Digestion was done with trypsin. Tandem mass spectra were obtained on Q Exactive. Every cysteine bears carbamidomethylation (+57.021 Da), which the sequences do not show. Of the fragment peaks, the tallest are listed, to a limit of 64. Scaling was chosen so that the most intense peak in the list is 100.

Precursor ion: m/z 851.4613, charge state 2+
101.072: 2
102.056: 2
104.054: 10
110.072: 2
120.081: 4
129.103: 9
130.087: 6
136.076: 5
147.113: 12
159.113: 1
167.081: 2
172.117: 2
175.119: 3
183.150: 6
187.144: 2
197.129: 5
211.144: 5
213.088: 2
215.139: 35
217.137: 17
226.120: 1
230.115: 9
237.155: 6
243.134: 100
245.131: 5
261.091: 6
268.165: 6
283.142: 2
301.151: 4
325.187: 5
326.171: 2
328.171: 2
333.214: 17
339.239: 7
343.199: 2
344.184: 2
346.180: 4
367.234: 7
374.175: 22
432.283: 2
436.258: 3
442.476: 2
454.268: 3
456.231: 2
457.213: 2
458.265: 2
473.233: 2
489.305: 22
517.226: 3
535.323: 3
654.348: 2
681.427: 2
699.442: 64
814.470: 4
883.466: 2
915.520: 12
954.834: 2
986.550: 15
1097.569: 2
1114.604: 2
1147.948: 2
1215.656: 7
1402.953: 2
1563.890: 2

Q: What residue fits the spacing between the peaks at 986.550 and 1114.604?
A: The peaks are 128.054 apart, matching glutamine (Q) with residue mass 128.059.

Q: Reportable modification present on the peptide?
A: No, nothing to report.

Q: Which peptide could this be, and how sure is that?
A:
1. LEMITQATDPIGVSVK	0.99

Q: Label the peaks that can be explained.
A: 101.07 (imm Q), 102.06 (imm E), 104.05 (imm M), 129.10 (y1-H2O), 130.09 (y1-NH3), 147.11 (y1), 183.15 (int(PI-CO)), 211.14 (int(PI)), 213.09 (int(DP)), 215.14 (a2), 217.14 (int(MI-CO)), 230.12 (int(TQ)), 243.13 (b2), 245.13 (int(MI)), 261.09 (int(EM)), 268.17 (int(PIG)), 283.14 (int(TQA-H2O)), 301.15 (int(TQA)), 325.19 (int(ITQ-H2O)), 326.17 (int(DPI)), 333.21 (y3), 343.20 (int(ITQ)), 346.18 (a3), 367.23 (int(PIGV)), 374.18 (b3), 432.28 (y4), 454.27 (int(PIGVS)), 458.27 (y9(2+)), 489.31 (y5), 681.43 (y7-H2O), 699.44 (y7), 814.47 (y8), 915.52 (y9), 986.55 (y10), 1114.60 (y11), 1215.66 (y12)

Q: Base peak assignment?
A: The peak at m/z 243.134 belongs to b2, i.e. the first 2 residues (LE), charge 1+.

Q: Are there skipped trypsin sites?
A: It has none.

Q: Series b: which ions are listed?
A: b2 and b3.

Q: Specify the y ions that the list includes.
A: y1, y3, y4, y5, y7, y8, y9, y10, y11 and y12.